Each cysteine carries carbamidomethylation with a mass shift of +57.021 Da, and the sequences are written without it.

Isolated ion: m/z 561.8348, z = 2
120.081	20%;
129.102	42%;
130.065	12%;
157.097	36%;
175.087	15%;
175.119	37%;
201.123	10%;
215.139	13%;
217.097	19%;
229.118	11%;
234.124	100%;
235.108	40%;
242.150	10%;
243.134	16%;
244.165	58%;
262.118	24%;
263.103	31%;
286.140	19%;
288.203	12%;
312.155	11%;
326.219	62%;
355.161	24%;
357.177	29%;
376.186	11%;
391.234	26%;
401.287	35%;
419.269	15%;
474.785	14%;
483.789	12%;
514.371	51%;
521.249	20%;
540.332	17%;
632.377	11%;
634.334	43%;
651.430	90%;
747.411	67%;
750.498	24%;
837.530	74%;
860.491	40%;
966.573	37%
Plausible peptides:
1) [Carbamyl]-LESVHIILR (confidence 0.99)
Elemental formula: C50H87N15O14; Calculated monoisotopic mass: 1121.6557 Da; Bond coverage: 8 of 8; Source protein: Exportin-7 (XPO7, Q9UIA9); Taxon: Homo sapiens; Measured neutral mass: 1121.655 Da; Residues whose order the peaks leave open: none
Assigned peaks:
120.081	20% (unassigned);
129.102	42% (a1);
130.065	12% (unassigned);
157.097	36% (b1);
175.087	15% (unassigned);
175.119	37% (y1);
201.123	10% (unassigned);
215.139	13% (unassigned);
217.097	19% (unassigned);
229.118	11% (unassigned);
234.124	100% (unassigned);
235.108	40% (unassigned);
242.150	10% (unassigned);
243.134	16% (unassigned);
244.165	58% (unassigned);
262.118	24% (unassigned);
263.103	31% (unassigned);
286.140	19% (b2);
288.203	12% (y2);
312.155	11% (unassigned);
326.219	62% (y5 2+);
355.161	24% (b3-H2O);
357.177	29% (unassigned);
376.186	11% (unassigned);
391.234	26% (unassigned);
401.287	35% (y3);
419.269	15% (y7 2+);
474.785	14% (unassigned);
483.789	12% (y8 2+);
514.371	51% (y4);
521.249	20% (unassigned);
540.332	17% (unassigned);
632.377	11% (unassigned);
634.334	43% (unassigned);
651.430	90% (y5);
747.411	67% (unassigned);
750.498	24% (y6);
837.530	74% (y7);
860.491	40% (unassigned);
966.573	37% (y8)

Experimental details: Sample species: Homo sapiens. The sample: clinical group: histologically normal; time: adult; material: CD4+ T cells; extract: basic reversed-phase peptide fractionation; method: basic reversed-phase fractionation, LTQ Orbitrap Elite; fraction: 14. Proteolytic enzyme: trypsin. The spectra were recorded with HCD fragmentation.